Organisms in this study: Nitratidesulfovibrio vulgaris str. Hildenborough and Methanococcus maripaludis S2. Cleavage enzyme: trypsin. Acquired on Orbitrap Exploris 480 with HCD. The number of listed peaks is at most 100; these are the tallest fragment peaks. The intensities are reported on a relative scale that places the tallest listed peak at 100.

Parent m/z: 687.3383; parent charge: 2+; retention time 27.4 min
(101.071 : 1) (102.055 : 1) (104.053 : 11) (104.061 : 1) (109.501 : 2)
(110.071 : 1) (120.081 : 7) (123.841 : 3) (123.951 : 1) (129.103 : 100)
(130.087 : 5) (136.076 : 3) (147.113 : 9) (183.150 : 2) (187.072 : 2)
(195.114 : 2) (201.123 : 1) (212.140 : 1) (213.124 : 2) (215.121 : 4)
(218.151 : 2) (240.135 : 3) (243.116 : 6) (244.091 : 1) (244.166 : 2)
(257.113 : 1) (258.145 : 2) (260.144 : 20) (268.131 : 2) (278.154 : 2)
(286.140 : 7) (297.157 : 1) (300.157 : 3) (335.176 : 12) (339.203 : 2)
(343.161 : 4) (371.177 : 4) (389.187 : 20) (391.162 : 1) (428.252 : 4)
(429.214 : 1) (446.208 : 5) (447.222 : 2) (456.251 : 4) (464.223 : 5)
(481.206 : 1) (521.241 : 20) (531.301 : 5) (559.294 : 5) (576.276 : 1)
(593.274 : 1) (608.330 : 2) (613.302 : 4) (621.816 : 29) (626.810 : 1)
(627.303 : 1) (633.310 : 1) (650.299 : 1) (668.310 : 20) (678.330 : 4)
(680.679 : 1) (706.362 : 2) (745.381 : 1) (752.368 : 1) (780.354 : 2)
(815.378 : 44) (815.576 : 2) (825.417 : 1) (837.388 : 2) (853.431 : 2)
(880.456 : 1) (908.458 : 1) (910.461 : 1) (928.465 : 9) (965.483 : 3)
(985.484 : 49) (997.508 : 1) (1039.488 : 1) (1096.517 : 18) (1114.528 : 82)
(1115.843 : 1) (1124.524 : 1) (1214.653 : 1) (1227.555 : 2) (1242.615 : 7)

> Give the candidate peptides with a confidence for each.
MKEGIFFGEGMK (prob. 99%)

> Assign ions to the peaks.
147.113 = y1, 278.154 = y2, 335.176 = y3, 464.223 = y4, 521.241 = y5, 668.310 = y6, 815.378 = y7, 928.465 = y8, 985.484 = y9, 1114.528 = y10, 1242.615 = y11, 621.816 = y11++, 260.144 = b2, 389.187 = b3, 446.208 = b4, 559.294 = b5, 706.362 = b6, 853.431 = b7, 910.461 = b8, 1039.488 = b9, 1096.517 = b10, 1227.555 = b11, 129.103 = y1-H2O, 130.087 = y1-NH3, 650.299 = y6-H2O, 613.302 = y11-NH3++, 243.116 = b2-NH3, 371.177 = b3-H2O, 447.222 = b8-NH3++, 531.301 = a5, 678.330 = precursor-H2O++, 187.072 = int(EG), 240.135 = int(KE-H2O), 258.145 = int(KE), 300.157 = int(EGI), 391.162 = int(FGEG), 428.252 = int(KEGI), 102.055 = E immonium, 104.053 = M immonium, 120.081 = F immonium

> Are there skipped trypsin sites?
n = 1; after K2.

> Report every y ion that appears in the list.
y1, y2, y3, y4, y5, y6, y7, y8, y9, y10 and y11.

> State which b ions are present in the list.
b2, b3, b4, b5, b6, b7, b8, b9, b10 and b11.